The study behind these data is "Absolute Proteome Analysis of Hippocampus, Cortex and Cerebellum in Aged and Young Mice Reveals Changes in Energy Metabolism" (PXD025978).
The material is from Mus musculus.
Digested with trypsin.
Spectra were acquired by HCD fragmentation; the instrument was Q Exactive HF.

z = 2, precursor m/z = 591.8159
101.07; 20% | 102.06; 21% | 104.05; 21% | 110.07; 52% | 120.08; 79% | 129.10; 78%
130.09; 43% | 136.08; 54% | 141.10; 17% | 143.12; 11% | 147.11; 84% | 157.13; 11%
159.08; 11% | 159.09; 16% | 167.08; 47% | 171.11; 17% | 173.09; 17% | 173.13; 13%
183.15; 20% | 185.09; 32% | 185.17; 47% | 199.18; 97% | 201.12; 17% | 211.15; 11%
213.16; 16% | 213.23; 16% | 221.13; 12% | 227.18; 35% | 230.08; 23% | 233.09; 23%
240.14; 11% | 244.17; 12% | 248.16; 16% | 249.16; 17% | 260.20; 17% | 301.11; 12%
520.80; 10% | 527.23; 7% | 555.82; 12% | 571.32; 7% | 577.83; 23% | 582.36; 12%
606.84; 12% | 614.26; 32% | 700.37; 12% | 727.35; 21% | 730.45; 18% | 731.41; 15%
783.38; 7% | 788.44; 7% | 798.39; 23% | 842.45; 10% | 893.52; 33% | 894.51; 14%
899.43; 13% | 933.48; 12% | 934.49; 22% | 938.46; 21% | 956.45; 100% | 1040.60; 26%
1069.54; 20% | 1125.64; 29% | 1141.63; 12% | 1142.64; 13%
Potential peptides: {"ILGTAISNYCK": "very high"}
Mods: none
Calculated mass: 1181.6114 Da
Intensity explained: 41%
Species: Mus musculus
Identified fragments:
129.10 → y1-H2O+
130.09 → y1-NH3+
136.08 → Imm-Y
147.11 → y1+
199.18 → a2+
227.18 → b2+
233.09 → y2-NH3+
527.23 → y4+
614.26 → y5+
727.35 → y6+
798.39 → y7+
899.43 → y8+
938.46 → y9-H2O+
956.45 → y9+
1069.54 → y10+